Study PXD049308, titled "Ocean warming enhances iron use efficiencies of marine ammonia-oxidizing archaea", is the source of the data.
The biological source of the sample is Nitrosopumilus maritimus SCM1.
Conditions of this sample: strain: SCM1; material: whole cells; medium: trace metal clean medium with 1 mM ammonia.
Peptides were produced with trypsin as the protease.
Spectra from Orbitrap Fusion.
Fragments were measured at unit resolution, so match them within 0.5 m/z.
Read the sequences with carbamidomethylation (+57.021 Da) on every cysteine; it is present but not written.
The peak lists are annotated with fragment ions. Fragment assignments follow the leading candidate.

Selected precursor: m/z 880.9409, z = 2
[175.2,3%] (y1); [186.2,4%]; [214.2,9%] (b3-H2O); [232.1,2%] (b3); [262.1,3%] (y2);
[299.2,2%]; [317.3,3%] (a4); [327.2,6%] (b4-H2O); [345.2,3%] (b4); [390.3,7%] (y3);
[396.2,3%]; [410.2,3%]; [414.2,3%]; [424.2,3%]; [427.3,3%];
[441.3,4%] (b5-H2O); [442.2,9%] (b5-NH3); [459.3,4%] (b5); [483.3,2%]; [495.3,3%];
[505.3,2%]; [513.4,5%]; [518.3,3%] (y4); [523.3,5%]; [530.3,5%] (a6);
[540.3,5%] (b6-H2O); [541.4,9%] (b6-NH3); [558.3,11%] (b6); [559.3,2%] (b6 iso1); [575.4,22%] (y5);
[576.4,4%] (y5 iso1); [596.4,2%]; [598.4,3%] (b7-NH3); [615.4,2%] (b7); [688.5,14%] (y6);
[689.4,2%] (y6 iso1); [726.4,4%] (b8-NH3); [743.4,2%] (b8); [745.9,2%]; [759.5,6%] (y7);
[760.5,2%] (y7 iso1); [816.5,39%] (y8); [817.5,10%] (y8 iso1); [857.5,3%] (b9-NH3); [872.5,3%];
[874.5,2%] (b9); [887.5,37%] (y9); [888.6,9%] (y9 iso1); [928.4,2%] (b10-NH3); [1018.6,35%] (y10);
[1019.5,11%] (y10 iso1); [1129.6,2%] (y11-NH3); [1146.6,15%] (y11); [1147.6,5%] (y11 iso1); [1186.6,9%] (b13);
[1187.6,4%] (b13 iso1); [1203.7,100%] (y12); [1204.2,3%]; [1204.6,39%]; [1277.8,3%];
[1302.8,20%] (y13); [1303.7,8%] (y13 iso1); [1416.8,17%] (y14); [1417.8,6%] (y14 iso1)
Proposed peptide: GSSLNVGQMAGALGQQSR - 99%
Calculated mass: 1759.8635 Da
Precursor mass error: +2.1 ppm
Bonds covered: 15 of 17
Protein's organism: Nitrosopumilus maritimus
Order not shown by the fragments: G1-S3